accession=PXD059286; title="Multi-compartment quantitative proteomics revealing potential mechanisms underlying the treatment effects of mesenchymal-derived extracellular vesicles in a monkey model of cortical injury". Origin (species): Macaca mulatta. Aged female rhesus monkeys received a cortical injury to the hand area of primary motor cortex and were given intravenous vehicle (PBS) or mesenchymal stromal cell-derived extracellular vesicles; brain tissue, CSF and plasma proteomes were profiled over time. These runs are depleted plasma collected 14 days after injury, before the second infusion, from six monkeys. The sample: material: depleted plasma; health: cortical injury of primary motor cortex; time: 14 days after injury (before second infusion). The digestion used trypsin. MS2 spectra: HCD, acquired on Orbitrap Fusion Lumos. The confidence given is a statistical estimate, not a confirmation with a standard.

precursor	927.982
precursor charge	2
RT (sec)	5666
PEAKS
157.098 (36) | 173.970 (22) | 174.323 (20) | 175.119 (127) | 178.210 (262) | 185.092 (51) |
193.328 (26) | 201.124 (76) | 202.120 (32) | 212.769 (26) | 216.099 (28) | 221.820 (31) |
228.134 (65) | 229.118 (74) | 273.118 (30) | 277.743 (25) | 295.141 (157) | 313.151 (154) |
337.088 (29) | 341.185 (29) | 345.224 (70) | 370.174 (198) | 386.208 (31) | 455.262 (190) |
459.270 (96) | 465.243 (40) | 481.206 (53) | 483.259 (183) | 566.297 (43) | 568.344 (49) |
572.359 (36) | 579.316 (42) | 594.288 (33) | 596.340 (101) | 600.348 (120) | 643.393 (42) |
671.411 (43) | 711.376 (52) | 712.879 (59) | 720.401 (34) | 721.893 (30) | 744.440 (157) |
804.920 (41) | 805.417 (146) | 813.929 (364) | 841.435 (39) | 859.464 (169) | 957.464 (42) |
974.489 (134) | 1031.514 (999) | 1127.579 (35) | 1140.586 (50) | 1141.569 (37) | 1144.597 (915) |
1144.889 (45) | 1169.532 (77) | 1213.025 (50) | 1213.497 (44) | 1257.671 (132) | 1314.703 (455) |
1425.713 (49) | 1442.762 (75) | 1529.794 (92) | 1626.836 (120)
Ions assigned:
y1 +R	175.119
y3 +GI	345.224
y4 +N	459.270
y5 +L	572.359
y6 +A	643.393
y7 +T	744.440
y8 +D	859.464
y9 +D	974.489
y10 +G	1031.514
y11 +L	1144.597
y12 +I	1257.671
y13 +G	1314.703
y14 +Q	1442.762
y14^2	721.893
y15 +S	1529.794
y16 +P	1626.836
y16^2	813.929
b2 +VE	229.118
b7	711.376
y9-NH3	957.464
y11-NH3	1127.579
y14-NH3	1425.713
y14-H2O^2	712.879
y16-H2O^2	804.920
y16-NH3^2	805.417
a2	201.124
internal PS-CO	157.098
internal PS	185.092
internal SQ	216.099
internal LN	228.134
internal SQG	273.118
internal PSQ-H2O	295.141
internal PSQ	313.151
internal PSQG	370.174
internal PSQGI	483.259
internal PSQGIL	596.340
Match: VEPSQGILGDDTALNGIR - 99%
Mods: none
Elemental formula: C78H131N23O29
Protein match: Vitelline membrane outer layer protein 1 homolog (VMO1, F7HR94)
Taxon: Macaca mulatta